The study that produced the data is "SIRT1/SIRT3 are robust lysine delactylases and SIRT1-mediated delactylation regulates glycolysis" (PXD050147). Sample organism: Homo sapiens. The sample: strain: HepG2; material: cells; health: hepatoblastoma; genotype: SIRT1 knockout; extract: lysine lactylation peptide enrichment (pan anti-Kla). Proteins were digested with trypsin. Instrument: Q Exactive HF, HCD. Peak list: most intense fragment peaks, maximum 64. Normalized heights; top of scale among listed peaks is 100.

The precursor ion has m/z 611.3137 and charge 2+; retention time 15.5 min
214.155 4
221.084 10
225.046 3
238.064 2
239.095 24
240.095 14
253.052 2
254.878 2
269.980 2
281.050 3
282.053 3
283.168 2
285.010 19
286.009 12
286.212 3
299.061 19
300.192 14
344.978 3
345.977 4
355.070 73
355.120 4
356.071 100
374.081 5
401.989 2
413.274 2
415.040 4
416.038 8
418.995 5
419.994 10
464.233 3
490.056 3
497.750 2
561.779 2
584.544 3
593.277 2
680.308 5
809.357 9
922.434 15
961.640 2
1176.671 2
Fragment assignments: [(922.434, "y8"), (300.192, "b2"), (809.357, "y7"), (680.308, "y6"), (464.233, "y4"), (413.274, "b3"), (283.168, "b2-NH3"), (561.779, "y9++"), (593.277, "y5")]
Possible identities:
#1 VK[Lactyl]IESETSEK: 40%
#2 something unlisted: 60%
Precursor neutral mass: 1220.613 Da